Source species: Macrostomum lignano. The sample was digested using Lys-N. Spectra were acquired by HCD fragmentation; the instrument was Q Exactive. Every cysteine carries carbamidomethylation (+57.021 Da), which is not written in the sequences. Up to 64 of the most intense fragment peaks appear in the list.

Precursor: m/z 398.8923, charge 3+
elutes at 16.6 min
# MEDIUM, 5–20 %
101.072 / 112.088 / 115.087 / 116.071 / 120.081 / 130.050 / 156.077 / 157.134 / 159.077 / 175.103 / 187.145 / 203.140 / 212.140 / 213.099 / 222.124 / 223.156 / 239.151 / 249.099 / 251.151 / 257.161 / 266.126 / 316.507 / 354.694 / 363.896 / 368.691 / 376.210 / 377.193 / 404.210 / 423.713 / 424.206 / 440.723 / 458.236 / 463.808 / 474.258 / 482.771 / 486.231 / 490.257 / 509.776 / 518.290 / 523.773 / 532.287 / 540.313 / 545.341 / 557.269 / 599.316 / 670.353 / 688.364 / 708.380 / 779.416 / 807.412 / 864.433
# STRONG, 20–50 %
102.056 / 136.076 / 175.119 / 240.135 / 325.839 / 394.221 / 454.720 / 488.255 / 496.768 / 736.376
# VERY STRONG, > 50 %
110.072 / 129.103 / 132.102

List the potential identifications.
KQHIAREEAI
Est. probability: 99%
Lower-ranked matches: none

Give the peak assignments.
101.07 = immonium Q, 102.06 = immonium E, 110.07 = immonium H, 112.09 = immonium R-17, 132.10 = y1, 203.14 = y2, 239.15 = b2-18, 240.14 = b2-17, 257.16 = b2, 376.21 = b3-18, 377.19 = b3-17, 394.22 = b3, 486.23 = internal AREE, 488.26 = b8-17(2+), 496.77 = b8(2+), 523.77 = b9-17(2+), 532.29 = b9(2+), 599.32 = y5-18, 670.35 = y6-18, 688.36 = y6

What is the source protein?
60S ribosomal protein L11 (A0A1I8HJC5), residues 155 to 164 (other genes whose proteins hold it: 3).